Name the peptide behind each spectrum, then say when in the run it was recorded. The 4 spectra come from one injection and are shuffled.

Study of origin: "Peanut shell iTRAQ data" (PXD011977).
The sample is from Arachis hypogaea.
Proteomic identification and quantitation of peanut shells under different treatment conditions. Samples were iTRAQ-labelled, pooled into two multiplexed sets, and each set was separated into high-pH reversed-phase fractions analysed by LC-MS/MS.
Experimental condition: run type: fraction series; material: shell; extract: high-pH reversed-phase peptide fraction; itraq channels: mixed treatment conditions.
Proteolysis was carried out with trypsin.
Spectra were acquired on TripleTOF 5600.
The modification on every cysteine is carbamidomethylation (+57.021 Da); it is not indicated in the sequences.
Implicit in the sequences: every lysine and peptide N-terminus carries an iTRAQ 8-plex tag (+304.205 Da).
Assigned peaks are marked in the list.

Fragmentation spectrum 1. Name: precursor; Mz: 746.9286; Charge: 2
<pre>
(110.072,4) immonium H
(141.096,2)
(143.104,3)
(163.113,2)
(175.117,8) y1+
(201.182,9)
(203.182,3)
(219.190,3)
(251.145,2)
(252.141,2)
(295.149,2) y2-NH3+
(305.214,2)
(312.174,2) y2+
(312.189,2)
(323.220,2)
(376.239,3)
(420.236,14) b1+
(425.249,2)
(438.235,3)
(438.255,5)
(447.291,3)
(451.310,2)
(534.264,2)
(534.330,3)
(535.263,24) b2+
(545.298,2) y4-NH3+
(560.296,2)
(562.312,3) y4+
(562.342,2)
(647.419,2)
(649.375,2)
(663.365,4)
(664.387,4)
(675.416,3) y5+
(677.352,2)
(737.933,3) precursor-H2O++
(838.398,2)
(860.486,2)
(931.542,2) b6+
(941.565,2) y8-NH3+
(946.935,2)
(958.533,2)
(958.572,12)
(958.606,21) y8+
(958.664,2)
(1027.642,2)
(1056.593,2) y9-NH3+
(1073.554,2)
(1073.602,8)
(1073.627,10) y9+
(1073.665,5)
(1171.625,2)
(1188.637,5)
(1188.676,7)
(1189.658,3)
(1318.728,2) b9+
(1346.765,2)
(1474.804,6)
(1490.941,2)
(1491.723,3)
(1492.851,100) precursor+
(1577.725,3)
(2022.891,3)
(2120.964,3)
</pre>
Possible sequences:
1. DN(deam)GLLLHIHR (very high)
Eluted at 14.4 min

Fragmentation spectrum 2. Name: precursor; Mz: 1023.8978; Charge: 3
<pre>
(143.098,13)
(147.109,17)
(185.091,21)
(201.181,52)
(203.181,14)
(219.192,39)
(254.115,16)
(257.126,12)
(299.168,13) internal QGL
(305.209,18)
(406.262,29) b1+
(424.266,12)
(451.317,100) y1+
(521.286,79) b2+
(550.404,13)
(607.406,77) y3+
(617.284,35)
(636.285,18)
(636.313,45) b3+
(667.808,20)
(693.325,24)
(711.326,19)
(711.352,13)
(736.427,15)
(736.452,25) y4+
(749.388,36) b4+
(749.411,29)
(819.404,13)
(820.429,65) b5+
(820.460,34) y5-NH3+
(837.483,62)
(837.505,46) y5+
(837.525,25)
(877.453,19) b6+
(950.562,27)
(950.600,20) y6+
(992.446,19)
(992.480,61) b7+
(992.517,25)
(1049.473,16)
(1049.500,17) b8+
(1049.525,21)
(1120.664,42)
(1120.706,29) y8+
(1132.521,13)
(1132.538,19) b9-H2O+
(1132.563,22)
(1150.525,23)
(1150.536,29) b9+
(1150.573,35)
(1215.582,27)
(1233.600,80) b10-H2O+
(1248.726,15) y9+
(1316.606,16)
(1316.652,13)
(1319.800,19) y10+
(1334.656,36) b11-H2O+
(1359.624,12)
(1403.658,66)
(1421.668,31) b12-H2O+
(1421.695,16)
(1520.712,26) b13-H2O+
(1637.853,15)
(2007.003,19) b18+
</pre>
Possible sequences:
1. TN(deam)DLAGDGTTTSVVLAQGLITEGVK (very high)
Eluted at 42.8 min

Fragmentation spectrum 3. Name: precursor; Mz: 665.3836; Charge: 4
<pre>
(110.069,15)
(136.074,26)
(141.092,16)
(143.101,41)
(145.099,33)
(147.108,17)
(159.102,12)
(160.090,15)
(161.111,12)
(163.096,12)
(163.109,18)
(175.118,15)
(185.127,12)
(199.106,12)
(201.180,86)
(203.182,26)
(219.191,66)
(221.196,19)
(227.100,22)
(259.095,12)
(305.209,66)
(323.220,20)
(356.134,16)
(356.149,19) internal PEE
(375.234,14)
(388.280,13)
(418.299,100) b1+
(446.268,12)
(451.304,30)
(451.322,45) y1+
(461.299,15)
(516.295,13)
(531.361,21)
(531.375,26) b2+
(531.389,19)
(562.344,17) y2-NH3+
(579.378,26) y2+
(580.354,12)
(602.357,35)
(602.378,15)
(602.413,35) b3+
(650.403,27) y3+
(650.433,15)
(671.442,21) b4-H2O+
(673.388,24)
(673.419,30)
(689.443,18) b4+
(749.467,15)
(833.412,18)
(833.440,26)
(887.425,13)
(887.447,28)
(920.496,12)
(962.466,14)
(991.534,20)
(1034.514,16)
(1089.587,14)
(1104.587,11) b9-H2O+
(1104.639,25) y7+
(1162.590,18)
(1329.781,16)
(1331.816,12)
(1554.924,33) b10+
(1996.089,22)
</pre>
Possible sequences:
1. IIASSSGAMKPEEVAQK (very high)
Eluted at 17.0 min

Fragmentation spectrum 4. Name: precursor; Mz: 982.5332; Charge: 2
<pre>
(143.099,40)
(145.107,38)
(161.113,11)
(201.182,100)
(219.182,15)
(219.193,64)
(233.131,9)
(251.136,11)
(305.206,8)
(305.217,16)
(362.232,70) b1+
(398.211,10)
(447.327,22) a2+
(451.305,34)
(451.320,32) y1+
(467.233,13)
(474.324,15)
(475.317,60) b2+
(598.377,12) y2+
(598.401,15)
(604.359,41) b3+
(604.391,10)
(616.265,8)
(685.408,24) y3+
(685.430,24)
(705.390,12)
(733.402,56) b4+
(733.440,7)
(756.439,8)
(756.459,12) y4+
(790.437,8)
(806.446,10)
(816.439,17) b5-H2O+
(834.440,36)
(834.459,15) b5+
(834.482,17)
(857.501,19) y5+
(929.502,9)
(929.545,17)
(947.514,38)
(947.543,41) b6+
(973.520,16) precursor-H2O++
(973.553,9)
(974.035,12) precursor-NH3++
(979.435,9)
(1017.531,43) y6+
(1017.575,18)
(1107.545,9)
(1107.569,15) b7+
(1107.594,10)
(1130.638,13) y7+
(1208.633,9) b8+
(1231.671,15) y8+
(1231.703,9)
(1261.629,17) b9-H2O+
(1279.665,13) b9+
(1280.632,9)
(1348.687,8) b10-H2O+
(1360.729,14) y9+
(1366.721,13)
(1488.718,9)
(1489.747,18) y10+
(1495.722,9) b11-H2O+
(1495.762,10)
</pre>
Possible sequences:
1. GIEETICTASFK (very high)
Eluted at 25.6 min